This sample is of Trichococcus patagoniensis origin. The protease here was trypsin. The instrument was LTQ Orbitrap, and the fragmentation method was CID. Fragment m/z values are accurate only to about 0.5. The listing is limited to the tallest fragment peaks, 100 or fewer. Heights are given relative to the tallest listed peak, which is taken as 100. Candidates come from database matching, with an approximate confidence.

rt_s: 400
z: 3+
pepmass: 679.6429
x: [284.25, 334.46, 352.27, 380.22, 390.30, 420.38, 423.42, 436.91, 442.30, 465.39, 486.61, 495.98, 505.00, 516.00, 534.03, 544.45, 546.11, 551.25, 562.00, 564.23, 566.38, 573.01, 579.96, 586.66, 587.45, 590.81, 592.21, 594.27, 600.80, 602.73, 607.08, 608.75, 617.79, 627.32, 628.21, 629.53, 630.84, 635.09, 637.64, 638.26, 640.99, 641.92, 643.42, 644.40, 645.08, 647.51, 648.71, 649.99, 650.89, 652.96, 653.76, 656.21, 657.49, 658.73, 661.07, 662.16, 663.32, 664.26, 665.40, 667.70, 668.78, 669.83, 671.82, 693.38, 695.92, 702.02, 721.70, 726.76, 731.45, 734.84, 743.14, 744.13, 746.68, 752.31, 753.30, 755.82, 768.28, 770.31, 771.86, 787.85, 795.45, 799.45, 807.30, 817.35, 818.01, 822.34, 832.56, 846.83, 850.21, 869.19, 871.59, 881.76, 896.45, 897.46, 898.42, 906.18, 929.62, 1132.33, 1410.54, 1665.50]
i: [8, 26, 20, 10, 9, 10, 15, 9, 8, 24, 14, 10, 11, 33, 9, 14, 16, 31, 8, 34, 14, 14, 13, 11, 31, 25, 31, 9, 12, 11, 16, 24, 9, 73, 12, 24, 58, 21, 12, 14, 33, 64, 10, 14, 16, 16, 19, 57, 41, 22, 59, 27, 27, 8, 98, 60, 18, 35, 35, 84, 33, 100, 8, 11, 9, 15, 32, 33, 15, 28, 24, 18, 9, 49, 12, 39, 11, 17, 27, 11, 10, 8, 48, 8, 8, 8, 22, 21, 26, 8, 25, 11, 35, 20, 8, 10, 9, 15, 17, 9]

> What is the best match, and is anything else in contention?
DEEC[+57.0215]KTC[+57.0215]SGSGAKPGTQPK [very strong]

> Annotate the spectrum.
y6+ at 627.32, y9++ at 442.30, y13++ at 638.26, y15++ at 752.31, y16++ at 832.56, b4+ at 534.03, b12++ at 641.92, b13+ at 1410.54, b16+ at 1665.50, b7-NH3+ at 906.18, y6+ isotope at 628.21